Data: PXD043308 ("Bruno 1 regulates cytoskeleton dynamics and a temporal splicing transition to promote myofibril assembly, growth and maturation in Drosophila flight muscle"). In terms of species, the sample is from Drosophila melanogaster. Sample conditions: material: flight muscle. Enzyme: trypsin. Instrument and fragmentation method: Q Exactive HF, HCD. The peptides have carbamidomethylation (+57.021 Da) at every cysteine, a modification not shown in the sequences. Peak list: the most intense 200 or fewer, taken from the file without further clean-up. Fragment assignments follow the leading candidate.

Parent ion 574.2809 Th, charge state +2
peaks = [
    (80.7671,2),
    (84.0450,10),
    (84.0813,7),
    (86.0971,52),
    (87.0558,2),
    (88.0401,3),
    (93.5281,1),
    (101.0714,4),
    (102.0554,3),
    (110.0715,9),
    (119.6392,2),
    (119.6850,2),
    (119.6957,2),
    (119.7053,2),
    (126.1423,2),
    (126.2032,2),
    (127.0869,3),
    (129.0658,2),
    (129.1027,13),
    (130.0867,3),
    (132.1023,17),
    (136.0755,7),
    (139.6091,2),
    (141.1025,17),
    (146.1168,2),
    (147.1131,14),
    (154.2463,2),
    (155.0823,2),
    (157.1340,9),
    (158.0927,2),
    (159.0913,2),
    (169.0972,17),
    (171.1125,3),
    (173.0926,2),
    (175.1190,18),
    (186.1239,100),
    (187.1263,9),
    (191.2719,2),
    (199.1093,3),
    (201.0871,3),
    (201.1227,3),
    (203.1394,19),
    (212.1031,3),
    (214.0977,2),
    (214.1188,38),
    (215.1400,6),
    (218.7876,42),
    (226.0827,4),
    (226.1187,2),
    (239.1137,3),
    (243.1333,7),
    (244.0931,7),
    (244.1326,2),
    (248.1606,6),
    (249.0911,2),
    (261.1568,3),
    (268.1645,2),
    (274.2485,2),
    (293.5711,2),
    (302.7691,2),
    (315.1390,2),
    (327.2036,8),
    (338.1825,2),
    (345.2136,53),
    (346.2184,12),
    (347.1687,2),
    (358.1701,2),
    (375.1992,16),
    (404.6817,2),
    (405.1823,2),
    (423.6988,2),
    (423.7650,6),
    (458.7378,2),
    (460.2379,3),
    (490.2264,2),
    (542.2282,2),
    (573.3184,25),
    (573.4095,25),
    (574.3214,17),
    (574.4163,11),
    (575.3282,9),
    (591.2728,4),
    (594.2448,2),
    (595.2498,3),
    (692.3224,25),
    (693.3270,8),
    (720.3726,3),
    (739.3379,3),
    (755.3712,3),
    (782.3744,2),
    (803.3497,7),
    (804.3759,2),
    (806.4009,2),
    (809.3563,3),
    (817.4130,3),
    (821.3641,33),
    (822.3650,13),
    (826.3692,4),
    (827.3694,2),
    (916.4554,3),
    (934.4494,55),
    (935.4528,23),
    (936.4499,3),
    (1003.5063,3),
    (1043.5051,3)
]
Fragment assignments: y1 = 175.12, y3 = 375.20, y4 = 490.23, y5 = 591.27, y6 = 692.32, y7 = 821.36, y8 = 934.45, b2 = 214.12, b3 = 327.20, y1-NH3 = 158.09, y3-NH3 = 358.17, y7-H2O = 803.35, a1 = 87.06, a2 = 186.12, int. AE-CO = 173.09, int. AE = 201.09, int. IE-CO = 215.14, int. IE = 243.13, E-H2O immonium = 84.05, L/I immonium = 86.10, D immonium = 88.04, E immonium = 102.06, a2 isotope = 187.13, y6 isotope = 693.33, y7 isotope = 822.37, y8 isotope = 935.45, y8 2nd isotope = 936.45
Likeliest peptide: NVIETTDAER
ID confidence: firm
Competing matches: -
PTMs: none; Elemental formula: C46H78N14O20; Precursor error: -3.9 ppm; Explained intensity: 49%; Source protein: Phosphoacetylglucosamine mutase (nst, Q9VTZ4); Species: Drosophila melanogaster; Measured neutral mass: 1146.547 Da; Order taken from the database: N1-V2, A8-E9